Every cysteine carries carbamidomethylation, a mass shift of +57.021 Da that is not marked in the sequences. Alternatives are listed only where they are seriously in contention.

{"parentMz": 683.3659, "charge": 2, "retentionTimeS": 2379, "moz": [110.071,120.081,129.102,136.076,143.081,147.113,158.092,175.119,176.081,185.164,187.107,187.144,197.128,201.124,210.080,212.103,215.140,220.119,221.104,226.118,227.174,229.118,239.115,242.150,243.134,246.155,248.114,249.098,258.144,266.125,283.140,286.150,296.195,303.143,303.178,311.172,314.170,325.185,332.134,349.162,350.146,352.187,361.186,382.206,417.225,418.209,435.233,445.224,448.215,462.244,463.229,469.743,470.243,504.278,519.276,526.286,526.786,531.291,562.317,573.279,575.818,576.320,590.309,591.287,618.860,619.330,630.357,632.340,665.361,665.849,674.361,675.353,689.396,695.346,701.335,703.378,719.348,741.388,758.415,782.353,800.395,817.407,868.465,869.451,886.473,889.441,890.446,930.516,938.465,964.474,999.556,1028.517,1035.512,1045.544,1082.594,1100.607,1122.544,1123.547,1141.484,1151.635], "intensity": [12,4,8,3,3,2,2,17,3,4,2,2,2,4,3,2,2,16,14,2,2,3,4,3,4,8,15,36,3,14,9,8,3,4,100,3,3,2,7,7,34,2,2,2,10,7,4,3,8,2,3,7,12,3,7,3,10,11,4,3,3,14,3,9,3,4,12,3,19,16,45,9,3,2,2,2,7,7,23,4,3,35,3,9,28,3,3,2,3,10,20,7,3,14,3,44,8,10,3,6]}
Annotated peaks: y(1) +R (175.119), y(2) +Q (303.178), y(3) +D (418.209), y(4) +L (531.291), y(5) +V (630.357), y(6) +Q (758.415), y(7) +Q (886.473), y(8) +L (999.556), y(9) +T (1100.607), y(10)(2+) +H (619.330), b(2) +QH (266.125), y(1)-17 (158.092), y(2)-17 (286.150), y(6)-17 (741.388), y(7)-18 (868.465), y(7)-17 (869.451), y(9)-18 (1082.594), b(2)-18 (248.114), b(2)-17 (249.098), b(3)-18 (349.162), b(3)-17 (350.146), b(4)-18 (462.244), b(4)-17 (463.229), b(5)-18 (590.309), b(5)-17 (591.287), b(6)-17 (719.348), b(8)-18 (930.516), b(9)-18 (1045.544), p-18(2+) (674.361), TL-28 internal (187.144), TL-18 internal (197.128), LD-28 internal (201.124), TL internal (215.140), HT-18 internal (221.104), LD internal (229.118), HT internal (239.115), LQ internal (242.150), imm. H (110.071)
Leading candidate: QHTLQQVLDQR - confident
PTMs: none
Calculated mass: 1364.7161 Da
Error: +0.9 ppm
Intensity explained: 60%
Bond coverage: 10 of 10
Protein match: DNA fragmentation factor subunit alpha (DFFA, O00273)
Residues: 172-182
Taxon: Homo sapiens
Neutral mass: 1364.717 Da
Order not shown by the fragments: none

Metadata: The analysed material came from Homo sapiens. Method used for fragmentation: HCD.